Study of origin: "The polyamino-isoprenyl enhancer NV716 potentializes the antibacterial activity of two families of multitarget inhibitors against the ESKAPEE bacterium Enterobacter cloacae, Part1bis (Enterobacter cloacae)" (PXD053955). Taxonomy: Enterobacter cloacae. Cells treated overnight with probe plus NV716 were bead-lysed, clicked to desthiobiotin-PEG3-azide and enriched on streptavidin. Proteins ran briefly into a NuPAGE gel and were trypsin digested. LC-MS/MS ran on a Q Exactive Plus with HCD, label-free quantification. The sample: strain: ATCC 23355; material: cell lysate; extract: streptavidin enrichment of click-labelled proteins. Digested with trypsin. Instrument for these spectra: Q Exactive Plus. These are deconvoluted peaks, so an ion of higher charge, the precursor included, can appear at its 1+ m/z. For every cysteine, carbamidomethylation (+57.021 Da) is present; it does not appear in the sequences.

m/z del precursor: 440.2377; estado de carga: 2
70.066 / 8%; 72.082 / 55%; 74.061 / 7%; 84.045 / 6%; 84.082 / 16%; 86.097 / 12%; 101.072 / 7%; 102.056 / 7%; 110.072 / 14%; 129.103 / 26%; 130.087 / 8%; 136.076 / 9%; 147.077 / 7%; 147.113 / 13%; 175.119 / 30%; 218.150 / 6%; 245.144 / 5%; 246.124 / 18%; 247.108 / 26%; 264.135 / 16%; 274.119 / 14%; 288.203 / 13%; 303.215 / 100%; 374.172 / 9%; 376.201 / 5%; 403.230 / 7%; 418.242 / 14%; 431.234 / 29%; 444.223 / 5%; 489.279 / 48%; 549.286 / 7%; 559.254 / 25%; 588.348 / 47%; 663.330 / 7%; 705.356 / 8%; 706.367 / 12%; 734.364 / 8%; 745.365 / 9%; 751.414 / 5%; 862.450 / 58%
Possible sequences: {"QYVADKR": "firm"}
Elemental formula: C38H62N12O12; Precursor mass error: -0.2 ppm; Bond coverage: 6 of 6; Order not shown by the fragments: none
Peaks accounted for: y1 at 175.119, y2 at 303.215, y3 at 418.242, y4 at 489.279, y4++ at 245.144, y5 at 588.348, y6 at 751.414, b6 at 705.356, b2-H2O at 274.119, b3-NH3 at 374.172, b4-H2O at 444.223, b5-H2O at 559.254, a1 at 101.072, a2 at 264.135, prec-H2O++ at 431.234, V immonium at 72.082, Q-NH3 immonium at 84.045, K-NH3 immonium at 84.082, Y immonium at 136.076